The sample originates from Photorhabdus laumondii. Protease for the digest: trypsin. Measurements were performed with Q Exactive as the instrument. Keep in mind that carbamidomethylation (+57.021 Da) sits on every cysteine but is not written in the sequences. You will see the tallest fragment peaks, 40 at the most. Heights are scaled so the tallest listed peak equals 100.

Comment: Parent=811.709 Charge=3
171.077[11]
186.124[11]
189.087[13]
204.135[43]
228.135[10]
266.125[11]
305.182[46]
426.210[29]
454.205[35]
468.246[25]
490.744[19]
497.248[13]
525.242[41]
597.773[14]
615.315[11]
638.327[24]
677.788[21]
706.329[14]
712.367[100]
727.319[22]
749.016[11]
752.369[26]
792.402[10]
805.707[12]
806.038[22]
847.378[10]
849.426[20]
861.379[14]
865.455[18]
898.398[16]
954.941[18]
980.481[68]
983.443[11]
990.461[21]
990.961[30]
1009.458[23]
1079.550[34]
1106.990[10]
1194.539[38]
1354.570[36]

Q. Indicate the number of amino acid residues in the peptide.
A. Residue count: 22.

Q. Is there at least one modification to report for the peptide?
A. No, nothing to report.

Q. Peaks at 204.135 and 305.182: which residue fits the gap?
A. The residue matching the gap of 101.047 is threonine (T), residue mass 101.048.

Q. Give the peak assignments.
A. 204.14 [y2]; 305.18 [y3]; 468.25 [y4]; 615.32 [y5]; 712.37 [y6]; 849.43 [y7]; 1009.46 [y8]; 1194.54 [y10]; 597.77 [y10++]; 1354.57 [y11]; 677.79 [y11++]; 727.32 [y12++]; 898.40 [y15++]; 954.94 [y16++]; 990.46 [y17++]; 749.02 [y20+++]; 189.09 [b2]; 454.21 [b5]; 525.24 [b6]; 638.33 [b7]; 752.37 [b8]; 865.46 [b9]; 980.48 [b10]; 490.74 [b10++]; 1079.55 [b11]; 861.38 [b16++]; 983.44 [b18++]; 186.12 [y2-H2O]; 171.08 [b2-H2O]; 1106.99 [b20-NH3++]; 426.21 [a5]; 497.25 [a6]; 805.71 [parent-H2O+++]; 806.04 [parent-NH3+++]; 228.14 [internal LN]; 266.13 [internal AGH]; 990.96 [y17++ isotope]

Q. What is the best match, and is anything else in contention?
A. STAGHALNLDVCGQCHPFYTGK
Certainty: 99%